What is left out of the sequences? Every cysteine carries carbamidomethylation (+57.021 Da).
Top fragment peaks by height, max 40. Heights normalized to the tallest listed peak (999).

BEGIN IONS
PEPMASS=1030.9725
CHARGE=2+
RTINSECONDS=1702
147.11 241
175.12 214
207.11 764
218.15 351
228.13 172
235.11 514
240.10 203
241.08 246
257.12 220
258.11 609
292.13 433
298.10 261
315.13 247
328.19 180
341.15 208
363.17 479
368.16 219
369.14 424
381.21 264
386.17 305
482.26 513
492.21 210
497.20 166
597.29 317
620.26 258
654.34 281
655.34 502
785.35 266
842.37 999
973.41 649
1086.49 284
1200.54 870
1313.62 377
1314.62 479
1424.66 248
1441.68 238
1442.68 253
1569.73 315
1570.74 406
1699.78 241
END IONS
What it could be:
1) AYQEGAQINLMGGMDTYAK [high, 99%]
Modified residues: none
Theoretical neutral mass: 2059.9343 Da
Backbone bonds with an ion: 15 of 18
Taxon: Acetivibrio thermocellus
Neutral mass: 2059.930 Da
Peak identities: 147.11 [y1] | 218.15 [y2] | 381.21 [y3] | 482.26 [y4] | 597.29 [y5] | 785.35 [y7] | 842.37 [y8] | 973.41 [y9] | 1086.49 [y10] | 1200.54 [y11] | 1313.62 [y12] | 1441.68 [y13] | 1569.73 [y15] | 235.11 [b2] | 363.17 [b3] | 492.21 [b4] | 620.26 [b6] | 1424.66 [y13-NH3] | 207.11 [a2] | 228.13 [int(IN)] | 240.10 [int(QE-H2O)] | 257.12 [int(GAQ)] | 258.11 [int(QE)] | 292.13 [int(YQ)] | 315.13 [int(QEG)] | 386.17 [int(QEGA)] | 1314.62 [y12+i] | 1442.68 [y13+i] | 1570.74 [y15+i]

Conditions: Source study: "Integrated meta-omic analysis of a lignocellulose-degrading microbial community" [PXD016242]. Digested with trypsin. The mass spectrometer used was Q Exactive, with HCD as the fragmentation method.